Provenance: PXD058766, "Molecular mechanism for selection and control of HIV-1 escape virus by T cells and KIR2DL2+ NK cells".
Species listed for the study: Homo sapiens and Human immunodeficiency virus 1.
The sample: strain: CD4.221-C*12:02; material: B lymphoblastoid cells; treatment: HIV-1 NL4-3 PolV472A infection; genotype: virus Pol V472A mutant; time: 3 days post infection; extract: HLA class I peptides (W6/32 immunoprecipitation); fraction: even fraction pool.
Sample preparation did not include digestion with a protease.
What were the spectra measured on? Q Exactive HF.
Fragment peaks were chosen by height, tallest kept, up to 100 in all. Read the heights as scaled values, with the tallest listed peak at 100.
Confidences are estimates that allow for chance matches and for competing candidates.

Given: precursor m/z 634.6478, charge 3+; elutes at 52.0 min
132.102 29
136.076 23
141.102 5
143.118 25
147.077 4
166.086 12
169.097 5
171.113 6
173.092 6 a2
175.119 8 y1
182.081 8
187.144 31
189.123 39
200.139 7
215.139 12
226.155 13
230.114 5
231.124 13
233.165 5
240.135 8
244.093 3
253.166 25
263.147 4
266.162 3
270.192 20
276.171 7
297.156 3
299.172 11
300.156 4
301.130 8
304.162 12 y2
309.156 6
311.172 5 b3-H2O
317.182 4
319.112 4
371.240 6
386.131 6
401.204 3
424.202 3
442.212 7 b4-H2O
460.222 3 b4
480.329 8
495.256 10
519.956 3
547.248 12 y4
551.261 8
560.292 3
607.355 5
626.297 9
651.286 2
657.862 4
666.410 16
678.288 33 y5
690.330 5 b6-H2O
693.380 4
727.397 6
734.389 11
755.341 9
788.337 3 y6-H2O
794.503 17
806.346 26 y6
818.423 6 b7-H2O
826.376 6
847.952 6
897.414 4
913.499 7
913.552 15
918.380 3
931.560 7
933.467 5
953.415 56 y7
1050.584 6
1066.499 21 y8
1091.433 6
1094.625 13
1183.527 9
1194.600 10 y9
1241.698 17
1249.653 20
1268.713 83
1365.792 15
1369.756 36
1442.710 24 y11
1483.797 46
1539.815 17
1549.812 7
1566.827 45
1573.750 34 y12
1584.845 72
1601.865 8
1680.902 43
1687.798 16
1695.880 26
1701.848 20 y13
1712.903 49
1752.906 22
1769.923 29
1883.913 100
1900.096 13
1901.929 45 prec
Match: EAKMTFKIFQMNEER (prob. 0.99)
Modified residues: none | Formula: C83H132N22O25S2 | Monoisotopic mass: 1900.9175 Da | Mass error: +2.1 ppm | Backbone bonds with an ion: 11 of 14 | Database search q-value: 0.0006 | Taxon: Homo sapiens | Measured neutral mass: 1900.922 Da | Residues the ladder does not order: E1-A2, T5-F6, N12-E13
Probable co-eluting peptide: IRPLWKHYFQNTQGL (3+), giving y1 132.102, y2 189.123, b2 270.192, y3 317.182, b4 480.329, b5 666.410, b6 794.503, b7 931.560, b8 1094.625, b9 1241.698, b10 1369.756, b11 1483.797, b12 1584.845, b13 1712.903, b14 1769.923